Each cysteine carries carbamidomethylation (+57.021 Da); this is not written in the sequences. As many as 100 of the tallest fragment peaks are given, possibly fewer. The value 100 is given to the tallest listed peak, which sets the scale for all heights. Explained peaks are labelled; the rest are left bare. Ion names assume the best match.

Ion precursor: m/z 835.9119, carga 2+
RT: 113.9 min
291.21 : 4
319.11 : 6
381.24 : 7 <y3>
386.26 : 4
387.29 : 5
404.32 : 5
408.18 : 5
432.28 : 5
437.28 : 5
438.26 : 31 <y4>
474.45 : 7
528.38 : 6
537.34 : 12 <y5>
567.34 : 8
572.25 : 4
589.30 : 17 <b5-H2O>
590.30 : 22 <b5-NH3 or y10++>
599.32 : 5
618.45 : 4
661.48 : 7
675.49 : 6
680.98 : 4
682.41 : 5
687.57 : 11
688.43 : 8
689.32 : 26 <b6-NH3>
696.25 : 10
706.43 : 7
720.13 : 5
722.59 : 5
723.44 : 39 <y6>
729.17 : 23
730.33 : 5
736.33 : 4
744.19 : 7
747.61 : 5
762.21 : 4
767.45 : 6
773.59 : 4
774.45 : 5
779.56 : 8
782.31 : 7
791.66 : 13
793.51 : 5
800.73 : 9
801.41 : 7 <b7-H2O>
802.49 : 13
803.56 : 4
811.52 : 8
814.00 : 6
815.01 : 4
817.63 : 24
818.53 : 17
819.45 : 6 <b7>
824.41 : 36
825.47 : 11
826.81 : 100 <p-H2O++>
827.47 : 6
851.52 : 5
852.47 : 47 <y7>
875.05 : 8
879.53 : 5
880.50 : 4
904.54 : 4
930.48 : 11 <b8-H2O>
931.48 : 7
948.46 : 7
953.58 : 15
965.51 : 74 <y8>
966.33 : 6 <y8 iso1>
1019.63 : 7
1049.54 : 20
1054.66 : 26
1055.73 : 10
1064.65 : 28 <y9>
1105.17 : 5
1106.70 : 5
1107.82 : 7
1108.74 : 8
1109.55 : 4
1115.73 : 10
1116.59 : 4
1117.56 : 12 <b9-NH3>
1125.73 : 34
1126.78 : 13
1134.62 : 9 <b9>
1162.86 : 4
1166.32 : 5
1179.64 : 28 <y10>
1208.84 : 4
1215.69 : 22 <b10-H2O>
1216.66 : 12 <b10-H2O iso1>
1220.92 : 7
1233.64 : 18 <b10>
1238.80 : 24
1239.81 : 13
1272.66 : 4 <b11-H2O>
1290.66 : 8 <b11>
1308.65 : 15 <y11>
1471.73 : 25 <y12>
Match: QAYEDVIEWVGPK[+8.0142]E (prob. 0.99)
Elemental formula: C70[13C]6H111N15[15N]2O25
Error: +0.8 ppm
Bond coverage: 10 of 13
Neutral mass: 1669.809 Da
Residues the ladder does not order: Q1-A2, P12-E14

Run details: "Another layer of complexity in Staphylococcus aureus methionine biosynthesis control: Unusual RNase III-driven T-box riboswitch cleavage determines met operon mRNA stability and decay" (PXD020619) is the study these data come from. The sample analysed here came from Staphylococcus aureus subsp. aureus str. Newman. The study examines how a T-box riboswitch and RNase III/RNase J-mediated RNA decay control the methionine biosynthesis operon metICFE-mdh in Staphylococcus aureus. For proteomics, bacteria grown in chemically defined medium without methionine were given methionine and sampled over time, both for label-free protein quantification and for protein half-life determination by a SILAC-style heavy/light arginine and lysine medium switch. Digestion enzyme: trypsin. MS2 fragmentation method: CID. Low-resolution MS/MS; allow 0.5 m/z on fragment masses.